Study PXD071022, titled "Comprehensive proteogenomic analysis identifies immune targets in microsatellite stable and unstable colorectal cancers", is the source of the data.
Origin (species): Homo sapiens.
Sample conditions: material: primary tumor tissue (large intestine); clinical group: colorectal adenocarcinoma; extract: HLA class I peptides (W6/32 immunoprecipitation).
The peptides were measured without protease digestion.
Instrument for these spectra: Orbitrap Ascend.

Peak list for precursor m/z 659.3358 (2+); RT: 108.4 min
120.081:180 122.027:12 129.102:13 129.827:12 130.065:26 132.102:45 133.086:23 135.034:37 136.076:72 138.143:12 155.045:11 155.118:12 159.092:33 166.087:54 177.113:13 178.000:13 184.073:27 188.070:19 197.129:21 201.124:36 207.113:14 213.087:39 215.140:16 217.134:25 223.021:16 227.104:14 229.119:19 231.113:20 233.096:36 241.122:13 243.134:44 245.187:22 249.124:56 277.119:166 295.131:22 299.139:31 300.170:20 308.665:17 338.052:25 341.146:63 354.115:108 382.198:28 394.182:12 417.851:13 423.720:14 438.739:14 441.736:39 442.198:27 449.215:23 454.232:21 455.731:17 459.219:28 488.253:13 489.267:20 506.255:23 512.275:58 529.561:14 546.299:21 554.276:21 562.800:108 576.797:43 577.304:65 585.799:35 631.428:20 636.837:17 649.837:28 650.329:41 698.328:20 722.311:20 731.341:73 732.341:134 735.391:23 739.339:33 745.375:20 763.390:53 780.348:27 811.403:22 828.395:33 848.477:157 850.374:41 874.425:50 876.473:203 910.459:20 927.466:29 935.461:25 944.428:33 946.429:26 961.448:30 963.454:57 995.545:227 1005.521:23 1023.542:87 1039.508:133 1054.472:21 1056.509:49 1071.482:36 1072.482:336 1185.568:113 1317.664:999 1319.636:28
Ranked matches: {"RYEKWIFEF": "firm"}
Theoretical neutral mass: 1316.6554 Da | Precursor error: +1.3 ppm | Bonds covered: 6 of 8 | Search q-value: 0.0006 | Protein match: Katanin p60 ATPase-containing subunit A1 (KATNA1, O75449) | Taxon: Homo sapiens | Stretches of unproven order: R1-E3
Interpreted peaks:
- 120.081: Imm-F
- 136.076: Imm-Y
- 159.092: Imm-W
- 166.087: y1
- 277.119: y2-H2O
- 295.131: y2
- 382.198: b5++
- 438.739: b6++
- 442.198: y3
- 449.215: b3
- 512.275: b7++
- 576.797: b8++
- 577.304: b4
- 650.329: precursor-H2O++
- 735.391: a5
- 745.375: b5-H2O
- 763.390: b5
- 848.477: a6
- 876.473: b6
- 995.545: a7
- 1023.542: b7
- 1317.664: precursor